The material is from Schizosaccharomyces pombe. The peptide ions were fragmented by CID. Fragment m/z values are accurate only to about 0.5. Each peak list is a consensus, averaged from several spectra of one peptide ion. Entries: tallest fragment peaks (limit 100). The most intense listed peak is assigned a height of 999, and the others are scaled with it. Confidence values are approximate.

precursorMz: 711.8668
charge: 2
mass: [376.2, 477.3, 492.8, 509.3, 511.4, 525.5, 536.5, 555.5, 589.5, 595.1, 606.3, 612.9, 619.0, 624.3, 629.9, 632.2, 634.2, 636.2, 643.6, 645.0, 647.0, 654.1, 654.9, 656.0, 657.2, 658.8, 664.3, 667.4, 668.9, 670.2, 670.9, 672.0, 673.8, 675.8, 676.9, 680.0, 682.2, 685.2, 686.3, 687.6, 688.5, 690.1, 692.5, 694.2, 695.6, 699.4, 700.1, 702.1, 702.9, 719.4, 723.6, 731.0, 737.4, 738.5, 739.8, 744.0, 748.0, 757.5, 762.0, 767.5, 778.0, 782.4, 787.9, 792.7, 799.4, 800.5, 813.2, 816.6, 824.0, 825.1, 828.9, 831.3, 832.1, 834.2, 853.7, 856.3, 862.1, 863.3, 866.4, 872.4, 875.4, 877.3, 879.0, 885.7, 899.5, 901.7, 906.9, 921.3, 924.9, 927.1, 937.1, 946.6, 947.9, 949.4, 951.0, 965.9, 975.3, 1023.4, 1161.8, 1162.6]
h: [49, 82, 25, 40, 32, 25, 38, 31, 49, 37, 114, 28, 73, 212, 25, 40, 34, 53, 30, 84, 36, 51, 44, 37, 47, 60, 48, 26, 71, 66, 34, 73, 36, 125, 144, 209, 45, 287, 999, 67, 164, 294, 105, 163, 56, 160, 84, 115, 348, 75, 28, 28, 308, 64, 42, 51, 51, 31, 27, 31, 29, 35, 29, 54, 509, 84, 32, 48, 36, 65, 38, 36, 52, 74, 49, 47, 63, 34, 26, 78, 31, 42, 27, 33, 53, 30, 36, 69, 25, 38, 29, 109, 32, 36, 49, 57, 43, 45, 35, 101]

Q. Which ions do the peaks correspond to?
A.
b3	376.2
b4	477.3
b5-H2O	606.3
b5	624.3
y6	686.3
p-H2O++	702.9
b6-H2O	719.4
b6	737.4
b6 isotope	738.5
y7-NH3	782.4
y7	799.4
y7 isotope	800.5
y8	946.6
b8	949.4
y10	1162.6

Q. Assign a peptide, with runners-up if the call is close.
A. FLDTFLPDLADR - very strong, 99%

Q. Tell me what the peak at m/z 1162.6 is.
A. The annotation at m/z 1162.6 is y10, which stands for the last 10 residues (DTFLPDLADR), charge 1+.